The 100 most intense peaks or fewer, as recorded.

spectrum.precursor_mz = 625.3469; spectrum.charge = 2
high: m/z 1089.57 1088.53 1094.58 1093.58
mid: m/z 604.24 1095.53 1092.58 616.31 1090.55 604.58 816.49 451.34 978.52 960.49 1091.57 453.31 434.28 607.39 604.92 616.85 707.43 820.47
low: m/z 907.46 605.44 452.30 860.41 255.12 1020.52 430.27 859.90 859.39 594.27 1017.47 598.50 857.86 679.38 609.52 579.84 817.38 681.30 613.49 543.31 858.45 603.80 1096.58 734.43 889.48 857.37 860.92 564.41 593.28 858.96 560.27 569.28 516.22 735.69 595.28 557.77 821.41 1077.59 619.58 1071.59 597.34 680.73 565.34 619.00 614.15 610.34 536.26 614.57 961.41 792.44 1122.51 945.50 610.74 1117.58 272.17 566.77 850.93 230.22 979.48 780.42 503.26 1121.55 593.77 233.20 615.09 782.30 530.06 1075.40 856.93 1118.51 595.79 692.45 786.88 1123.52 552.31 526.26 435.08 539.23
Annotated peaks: 272.17: y2+, 430.27: y4+, 543.31: y5+, 816.49: y7+, 434.28: b1+, 594.27: b2+, 707.43: b3+, 820.47: b4+, 907.46: b5+, 978.52: b6+, 255.12: y2-NH3+, 889.48: b5-H2O+, 960.49: b6-H2O+, 679.38: a3+, 792.44: a4+, 616.31: prec-H2O++, 817.38: y7+ M+1, 821.41: b4+ M+1, 961.41: b6-H2O+ M+1, 979.48: b6+ M+1
Candidate: (tmtpro)-EC(cam)LLSAPR (99%)
Molecular formula: C47[13C]7H93N13[15N]2O16S; Share of listed intensity explained: 21%; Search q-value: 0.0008; Species: Homo sapiens; Neutral mass: 1248.679 Da; Order taken from the database: P7-R8

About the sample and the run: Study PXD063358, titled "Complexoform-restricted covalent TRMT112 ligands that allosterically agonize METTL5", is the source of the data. The sample was obtained from Homo sapiens. Proteolytic enzyme: trypsin. Fragmentation = CID. Fragment tolerance: 0.5 m/z.